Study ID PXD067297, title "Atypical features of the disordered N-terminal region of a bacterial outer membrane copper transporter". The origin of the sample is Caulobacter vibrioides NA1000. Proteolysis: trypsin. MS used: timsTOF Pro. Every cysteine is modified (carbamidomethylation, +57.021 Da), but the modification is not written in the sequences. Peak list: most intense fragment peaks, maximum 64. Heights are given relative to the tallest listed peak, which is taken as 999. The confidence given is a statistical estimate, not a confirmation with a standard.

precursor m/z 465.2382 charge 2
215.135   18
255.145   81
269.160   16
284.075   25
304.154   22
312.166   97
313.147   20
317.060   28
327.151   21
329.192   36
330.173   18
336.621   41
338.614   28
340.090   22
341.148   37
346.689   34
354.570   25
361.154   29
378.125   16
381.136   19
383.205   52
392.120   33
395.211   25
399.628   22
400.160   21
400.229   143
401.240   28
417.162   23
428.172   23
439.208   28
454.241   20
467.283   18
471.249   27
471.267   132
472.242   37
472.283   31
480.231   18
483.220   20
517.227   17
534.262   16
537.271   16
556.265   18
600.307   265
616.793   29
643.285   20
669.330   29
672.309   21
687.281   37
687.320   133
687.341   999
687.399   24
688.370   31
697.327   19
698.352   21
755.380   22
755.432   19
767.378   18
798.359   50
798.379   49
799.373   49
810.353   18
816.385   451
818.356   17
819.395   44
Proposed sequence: IESEAAGPR (firm, 99%)
Modified residues: none; Molecular formula: C38H64N12O15; Theoretical neutral mass: 928.4614 Da; Matched intensity: 63%; Bonds covered: 6 of 8; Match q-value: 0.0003
Interpreted peaks: 687.341 is y7, 816.385 is y8, 600.307 is y6, 400.229 is y4, 471.267 is y5, 312.166 is y3-NH3, 255.145 is y2-NH3, 383.205 is y4-NH3, 798.379 is y8-H2O, 329.192 is y3, 669.330 is y7-H2O, 417.162 is int. ESEA, 454.241 is y5-NH3